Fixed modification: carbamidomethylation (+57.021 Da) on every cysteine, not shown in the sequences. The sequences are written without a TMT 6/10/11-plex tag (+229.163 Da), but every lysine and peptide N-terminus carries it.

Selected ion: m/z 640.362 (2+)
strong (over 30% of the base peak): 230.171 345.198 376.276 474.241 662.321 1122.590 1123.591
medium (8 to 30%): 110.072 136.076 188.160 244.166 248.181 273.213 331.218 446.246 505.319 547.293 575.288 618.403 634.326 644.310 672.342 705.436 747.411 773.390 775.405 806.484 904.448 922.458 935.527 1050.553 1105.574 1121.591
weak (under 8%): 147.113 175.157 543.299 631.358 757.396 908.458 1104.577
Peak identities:
376.276 y1
505.319 y2
618.403 y3
705.436 y4
806.484 y5
935.527 y6
345.198 b1
474.241 b2
575.288 b3
662.321 b4
775.405 b5
904.448 b6
644.310 b4-18
757.396 b5-18
446.246 a2
547.293 a3
634.326 a4
747.411 a5
631.358 prec-18(2+)
230.171 whole tag
Best candidate: N[+0.9840]Q[+0.9840]TSLEK, probability 99%
Molecular formula: C49[13C]8H96N10[15N]2O20
Monoisotopic mass: 1278.7073 Da
Share of listed intensity explained: 61%
Observed mass: 1278.709 Da
Stretches of unproven order: none

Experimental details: Species of origin: Mus musculus. Islet proteins digested, TMT labeled, sequential TiO2 enrichment of phosphopeptides and formerly sialylated N-linked glycopeptides; LC-MS/MS on Orbitrap Fusion Lumos and Q Exactive HF. Sample details: strain: C57BL/6J; material: pancreatic islets.